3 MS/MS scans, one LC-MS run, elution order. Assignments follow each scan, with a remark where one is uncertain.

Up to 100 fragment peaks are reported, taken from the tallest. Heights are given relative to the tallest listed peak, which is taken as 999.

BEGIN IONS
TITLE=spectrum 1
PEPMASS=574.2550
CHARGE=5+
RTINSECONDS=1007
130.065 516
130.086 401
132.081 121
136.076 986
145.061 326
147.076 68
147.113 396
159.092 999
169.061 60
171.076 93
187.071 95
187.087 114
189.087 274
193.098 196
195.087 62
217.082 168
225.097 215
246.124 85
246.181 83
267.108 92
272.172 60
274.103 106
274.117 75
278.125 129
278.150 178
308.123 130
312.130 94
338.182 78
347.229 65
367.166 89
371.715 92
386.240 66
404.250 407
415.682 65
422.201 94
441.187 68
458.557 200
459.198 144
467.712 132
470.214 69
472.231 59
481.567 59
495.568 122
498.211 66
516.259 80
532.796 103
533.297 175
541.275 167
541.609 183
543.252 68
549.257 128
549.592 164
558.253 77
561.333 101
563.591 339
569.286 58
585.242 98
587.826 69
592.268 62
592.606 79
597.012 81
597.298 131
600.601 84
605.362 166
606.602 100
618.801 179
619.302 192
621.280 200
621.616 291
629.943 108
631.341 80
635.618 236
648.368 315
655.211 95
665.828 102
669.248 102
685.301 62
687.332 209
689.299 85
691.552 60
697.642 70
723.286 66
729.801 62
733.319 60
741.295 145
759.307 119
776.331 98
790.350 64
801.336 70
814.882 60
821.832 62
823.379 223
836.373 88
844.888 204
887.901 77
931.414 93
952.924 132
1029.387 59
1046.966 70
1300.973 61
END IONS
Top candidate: unassigned

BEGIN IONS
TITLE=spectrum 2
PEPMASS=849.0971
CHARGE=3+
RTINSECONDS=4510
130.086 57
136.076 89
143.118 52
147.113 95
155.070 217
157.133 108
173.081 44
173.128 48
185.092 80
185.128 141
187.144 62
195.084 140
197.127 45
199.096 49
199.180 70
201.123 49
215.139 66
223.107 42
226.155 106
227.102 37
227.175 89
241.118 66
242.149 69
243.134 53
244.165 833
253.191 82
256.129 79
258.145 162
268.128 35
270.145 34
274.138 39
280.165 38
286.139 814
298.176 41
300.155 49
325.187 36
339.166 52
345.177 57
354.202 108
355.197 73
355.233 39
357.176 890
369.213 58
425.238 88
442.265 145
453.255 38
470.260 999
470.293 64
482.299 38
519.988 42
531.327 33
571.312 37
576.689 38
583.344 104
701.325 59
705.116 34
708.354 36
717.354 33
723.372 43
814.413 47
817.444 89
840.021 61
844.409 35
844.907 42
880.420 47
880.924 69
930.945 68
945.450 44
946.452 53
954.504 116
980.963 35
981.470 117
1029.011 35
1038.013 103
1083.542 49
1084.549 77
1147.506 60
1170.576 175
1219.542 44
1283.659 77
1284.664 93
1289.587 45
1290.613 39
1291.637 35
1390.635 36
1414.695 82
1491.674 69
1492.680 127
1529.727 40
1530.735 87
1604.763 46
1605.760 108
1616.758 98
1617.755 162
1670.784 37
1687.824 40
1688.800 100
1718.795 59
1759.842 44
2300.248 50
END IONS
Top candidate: none found
Seems to contain ions of: DGIAIITTAASDMLSEHSFIPEPK (3+), giving y_1 147.113, y_2 244.165, b_3 286.139, b_4 357.176, b_5 470.260, b_6 583.344, y_7 817.444, y_8 954.504, y_9 1083.542, y_10 1170.576, y_11 1283.659, y_12 1414.695, y_13 1529.727, y_14 1616.758

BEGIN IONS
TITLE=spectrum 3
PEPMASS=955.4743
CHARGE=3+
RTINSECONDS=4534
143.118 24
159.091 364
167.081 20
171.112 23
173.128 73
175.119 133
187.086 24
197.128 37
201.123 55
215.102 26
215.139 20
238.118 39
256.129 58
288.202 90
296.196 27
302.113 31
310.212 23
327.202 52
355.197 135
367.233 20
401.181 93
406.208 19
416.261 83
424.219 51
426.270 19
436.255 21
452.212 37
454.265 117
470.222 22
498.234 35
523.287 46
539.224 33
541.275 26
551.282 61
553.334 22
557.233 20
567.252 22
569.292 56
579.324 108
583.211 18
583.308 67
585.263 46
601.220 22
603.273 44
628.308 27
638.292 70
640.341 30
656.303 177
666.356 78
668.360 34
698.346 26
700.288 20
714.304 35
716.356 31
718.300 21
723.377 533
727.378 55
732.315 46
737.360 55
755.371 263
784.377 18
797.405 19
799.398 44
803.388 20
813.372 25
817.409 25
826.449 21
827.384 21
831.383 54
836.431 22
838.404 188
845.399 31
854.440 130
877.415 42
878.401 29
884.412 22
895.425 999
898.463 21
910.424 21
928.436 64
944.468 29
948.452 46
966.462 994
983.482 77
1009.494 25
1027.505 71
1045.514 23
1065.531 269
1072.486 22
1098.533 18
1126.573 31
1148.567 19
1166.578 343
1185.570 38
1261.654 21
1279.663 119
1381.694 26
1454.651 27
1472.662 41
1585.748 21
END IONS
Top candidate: none found

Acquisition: The origin of the sample is Mus musculus. Conditions of this sample: genotype: PSD95-GFP knock-in, Cre in CaMKII excitatory neurons; neuron type: excitatory; extract: GFP nanobody pull-down of PSD95 complexes. Proteins were digested with trypsin. Acquisition: HCD on LTQ.